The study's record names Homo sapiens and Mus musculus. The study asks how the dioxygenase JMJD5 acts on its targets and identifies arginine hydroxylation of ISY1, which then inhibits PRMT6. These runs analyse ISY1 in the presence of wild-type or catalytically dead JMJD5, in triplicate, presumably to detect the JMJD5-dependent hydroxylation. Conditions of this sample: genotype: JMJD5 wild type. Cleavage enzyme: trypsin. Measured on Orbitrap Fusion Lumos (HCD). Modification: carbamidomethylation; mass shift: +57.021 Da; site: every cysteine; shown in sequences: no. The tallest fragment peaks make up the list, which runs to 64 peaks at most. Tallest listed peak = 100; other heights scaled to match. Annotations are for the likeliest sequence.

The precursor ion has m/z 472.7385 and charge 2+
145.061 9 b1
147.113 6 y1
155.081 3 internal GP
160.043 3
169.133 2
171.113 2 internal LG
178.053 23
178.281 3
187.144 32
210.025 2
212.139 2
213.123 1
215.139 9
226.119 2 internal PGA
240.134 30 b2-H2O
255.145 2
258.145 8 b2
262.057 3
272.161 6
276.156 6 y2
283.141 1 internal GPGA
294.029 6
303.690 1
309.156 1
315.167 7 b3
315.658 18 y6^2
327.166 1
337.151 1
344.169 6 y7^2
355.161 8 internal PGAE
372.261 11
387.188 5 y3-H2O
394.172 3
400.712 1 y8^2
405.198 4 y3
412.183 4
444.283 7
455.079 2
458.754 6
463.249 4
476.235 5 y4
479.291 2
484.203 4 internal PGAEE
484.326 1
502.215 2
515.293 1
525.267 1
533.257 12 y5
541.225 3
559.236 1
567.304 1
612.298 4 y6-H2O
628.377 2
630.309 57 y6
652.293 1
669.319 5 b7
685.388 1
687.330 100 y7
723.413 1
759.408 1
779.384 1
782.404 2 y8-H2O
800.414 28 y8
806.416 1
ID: (+43.01)-TLGPGAEEK
P(correct): 85%
Modifications: carbamylation on the N-terminus
Elemental formula: C39H65N11O16
Monoisotopic mass: 943.4611 Da
Precursor mass error: +1.5 ppm
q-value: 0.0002
Source protein: Pleckstrin homology domain-containing family A member 5 (PLEKHA5, Q9HAU0)
Location: 483-491
Taxon: Homo sapiens
Observed mass: 943.462 Da
Order not fixed by the main ion series: none